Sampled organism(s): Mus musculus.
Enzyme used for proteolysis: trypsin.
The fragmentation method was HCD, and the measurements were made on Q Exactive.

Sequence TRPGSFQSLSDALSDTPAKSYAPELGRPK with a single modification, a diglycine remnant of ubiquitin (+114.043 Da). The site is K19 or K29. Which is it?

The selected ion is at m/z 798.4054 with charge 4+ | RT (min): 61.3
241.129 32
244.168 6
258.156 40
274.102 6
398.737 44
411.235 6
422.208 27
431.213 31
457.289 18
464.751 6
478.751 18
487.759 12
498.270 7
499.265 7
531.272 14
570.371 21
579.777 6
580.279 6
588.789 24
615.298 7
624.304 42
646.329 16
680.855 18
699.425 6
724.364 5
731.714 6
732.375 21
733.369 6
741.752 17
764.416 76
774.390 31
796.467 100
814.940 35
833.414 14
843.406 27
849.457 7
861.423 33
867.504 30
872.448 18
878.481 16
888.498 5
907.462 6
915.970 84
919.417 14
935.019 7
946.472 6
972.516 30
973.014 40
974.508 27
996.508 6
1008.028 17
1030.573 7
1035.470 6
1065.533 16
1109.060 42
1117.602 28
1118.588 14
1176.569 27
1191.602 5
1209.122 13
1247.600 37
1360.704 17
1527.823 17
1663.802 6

The site of modification is K19; the peptide is TRPGSFQSLSDALSDTPAK(gg)SYAPELGRPK. The signal assigned to y7++ at 398.737, y7 at 796.467 and y8 at 867.504 is compatible with K19 and not with K29.

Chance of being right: 99%
Annotation:
241.129  b2-NH3
244.168  y2
258.156  b2
274.102  SDA internal
398.737  y7++
411.235  PAK(gg) internal
422.208  b8-H2O++
431.213  b8++
457.289  y4
478.751  b9-H2O++
487.759  b9++
498.270  PAK(gg)S internal
499.265  b5
531.272  b10++
570.371  y5
579.777  b11-H2O++
580.279  b11-NH3++
588.789  b11++
615.298  b12-H2O++
624.304  b12++
646.329  b6
680.855  b13++
699.425  y6
724.364  b14++
764.416  y13++
774.390  b7
796.467  y7
814.940  y14++
843.406  b8-H2O
861.423  b8
867.504  y8
872.448  y15++
907.462  y16-NH3++
915.970  y16++
972.516  y17++
973.014  y17++ M+1
974.508  b9
1008.028  y18++
1030.573  y9
1065.533  y19++
1109.060  y20++
1117.602  y10
1176.569  b11
1209.122  y22++
1247.600  b12
1360.704  b13
1527.823  y13
1663.802  b16